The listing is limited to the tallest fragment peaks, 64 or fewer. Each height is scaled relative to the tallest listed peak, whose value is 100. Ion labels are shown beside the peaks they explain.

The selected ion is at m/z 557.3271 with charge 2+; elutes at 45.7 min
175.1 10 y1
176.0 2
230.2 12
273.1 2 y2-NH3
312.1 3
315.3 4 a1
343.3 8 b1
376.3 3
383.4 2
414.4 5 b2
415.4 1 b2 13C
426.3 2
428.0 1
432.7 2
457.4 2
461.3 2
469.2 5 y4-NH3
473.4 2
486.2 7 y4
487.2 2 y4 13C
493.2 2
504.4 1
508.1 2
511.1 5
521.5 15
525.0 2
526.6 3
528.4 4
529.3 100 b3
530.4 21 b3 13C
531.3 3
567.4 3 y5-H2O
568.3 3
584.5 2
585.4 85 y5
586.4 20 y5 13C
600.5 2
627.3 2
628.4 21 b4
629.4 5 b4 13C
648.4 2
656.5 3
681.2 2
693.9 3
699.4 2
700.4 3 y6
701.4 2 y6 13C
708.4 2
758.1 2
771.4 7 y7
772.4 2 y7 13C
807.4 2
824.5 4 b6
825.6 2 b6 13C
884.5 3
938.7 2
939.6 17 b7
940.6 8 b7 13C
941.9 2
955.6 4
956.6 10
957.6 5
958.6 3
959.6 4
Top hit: [+229.1629]-LADVPVDR [0.99]
Mods: a TMT 6/10/11-plex tag on the N-terminus | Formula: C46[13C]4H85N12[15N]O15 | Monoisotopic mass: 1112.6393 Da | Error: +0.3 ppm | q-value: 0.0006 | From protein: 3-isopropylmalate dehydratase (PCAL00307_LOCUS10087, A0A7S4E7L2) | Organism: Pelagomonas calceolata

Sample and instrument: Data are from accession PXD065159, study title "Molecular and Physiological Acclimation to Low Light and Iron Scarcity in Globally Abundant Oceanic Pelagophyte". Sample origin: Pelagomonas calceolata. Protein digestion was performed with trypsin. The peptide ions were fragmented by CID; the mass spectrometer was LTQ Orbitrap Velos. Fragment tolerance: 0.5 m/z.